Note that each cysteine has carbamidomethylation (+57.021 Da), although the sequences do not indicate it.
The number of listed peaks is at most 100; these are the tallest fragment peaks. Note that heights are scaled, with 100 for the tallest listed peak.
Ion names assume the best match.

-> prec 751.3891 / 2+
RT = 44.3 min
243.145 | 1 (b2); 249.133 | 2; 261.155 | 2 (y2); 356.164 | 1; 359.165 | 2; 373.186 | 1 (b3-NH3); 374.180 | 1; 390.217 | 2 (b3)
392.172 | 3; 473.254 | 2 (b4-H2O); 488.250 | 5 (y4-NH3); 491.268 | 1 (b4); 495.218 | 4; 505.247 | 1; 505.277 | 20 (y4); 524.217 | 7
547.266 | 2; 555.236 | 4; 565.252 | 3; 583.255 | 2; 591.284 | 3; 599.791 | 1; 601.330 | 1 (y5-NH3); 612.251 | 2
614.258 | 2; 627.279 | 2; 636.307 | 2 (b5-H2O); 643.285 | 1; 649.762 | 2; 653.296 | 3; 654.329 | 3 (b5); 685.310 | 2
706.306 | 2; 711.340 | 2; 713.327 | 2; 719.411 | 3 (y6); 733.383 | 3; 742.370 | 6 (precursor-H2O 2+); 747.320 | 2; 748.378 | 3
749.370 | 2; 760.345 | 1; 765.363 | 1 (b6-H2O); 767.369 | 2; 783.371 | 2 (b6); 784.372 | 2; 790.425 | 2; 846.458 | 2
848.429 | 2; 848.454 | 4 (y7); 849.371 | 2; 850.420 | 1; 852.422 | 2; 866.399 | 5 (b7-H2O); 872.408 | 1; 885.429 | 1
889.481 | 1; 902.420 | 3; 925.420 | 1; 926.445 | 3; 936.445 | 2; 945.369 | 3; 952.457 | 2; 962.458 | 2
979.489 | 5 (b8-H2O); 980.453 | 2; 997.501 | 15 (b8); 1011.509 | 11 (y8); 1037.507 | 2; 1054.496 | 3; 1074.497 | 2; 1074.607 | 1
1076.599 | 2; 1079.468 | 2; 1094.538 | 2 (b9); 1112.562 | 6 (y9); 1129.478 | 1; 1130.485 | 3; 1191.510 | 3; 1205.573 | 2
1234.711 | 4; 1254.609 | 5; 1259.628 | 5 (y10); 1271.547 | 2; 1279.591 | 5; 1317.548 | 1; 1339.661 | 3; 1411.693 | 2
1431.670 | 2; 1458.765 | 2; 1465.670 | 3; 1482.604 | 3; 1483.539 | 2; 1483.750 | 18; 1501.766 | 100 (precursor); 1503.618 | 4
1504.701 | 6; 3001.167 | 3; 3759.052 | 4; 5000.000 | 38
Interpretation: KNFTYETLPFNK, 0.99
Elemental formula: C71H104N16O20
Calculated mass: 1500.7613 Da
Intensity explained: 47%
Bonds covered: 8 of 11
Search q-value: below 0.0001

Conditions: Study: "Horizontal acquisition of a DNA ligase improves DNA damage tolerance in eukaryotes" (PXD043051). The sample material stems from Adineta vaga. Conditions of this sample: material: whole animal soluble protein extract. Proteolytic enzyme: trypsin. The instrument used was timsTOF Pro.